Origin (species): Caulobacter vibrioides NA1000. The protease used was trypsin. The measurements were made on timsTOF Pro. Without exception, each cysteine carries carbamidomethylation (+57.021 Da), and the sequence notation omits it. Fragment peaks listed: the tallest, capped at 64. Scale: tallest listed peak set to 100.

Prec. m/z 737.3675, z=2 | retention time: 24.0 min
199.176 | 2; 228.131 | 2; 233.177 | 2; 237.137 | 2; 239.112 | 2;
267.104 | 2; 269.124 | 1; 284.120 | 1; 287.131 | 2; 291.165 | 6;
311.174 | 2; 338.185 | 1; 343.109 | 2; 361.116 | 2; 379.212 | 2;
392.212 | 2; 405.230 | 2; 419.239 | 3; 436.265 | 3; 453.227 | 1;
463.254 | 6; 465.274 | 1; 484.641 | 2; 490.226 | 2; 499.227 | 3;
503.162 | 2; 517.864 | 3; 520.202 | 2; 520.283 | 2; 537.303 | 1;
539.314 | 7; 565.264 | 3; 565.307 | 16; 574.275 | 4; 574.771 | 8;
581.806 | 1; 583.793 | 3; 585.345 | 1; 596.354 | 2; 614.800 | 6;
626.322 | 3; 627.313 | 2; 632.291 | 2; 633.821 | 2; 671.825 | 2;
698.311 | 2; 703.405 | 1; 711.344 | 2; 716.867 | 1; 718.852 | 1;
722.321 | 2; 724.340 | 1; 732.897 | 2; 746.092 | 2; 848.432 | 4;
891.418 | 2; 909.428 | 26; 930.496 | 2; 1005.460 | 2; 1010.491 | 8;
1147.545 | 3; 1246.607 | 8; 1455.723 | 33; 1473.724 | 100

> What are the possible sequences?
* INVHTPADYATSGK, confident

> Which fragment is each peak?
* 228.13 = b2
* 291.17 = y3
* 338.19 = int. VHT
* 392.21 = y4
* 463.25 = y5
* 565.26 = y11-H2O^2+
* 565.31 = b5
* 574.28 = y11^2+
* 614.80 = y12-H2O^2+
* 626.32 = y6
* 671.83 = y13-H2O^2+
* 848.43 = b8
* 891.42 = y9-H2O
* 909.43 = y9
* 1010.49 = y10
* 1147.55 = y11
* 1246.61 = y12

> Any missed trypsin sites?
None present.

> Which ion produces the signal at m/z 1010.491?
m/z 1010.491 is due to y10, that is, the last 10 residues (TPADYATSGK), charge 1+.

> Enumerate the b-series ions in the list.
b2, b5 and b8.

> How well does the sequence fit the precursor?
Calc. m/z 737.3703, error -3.7 ppm.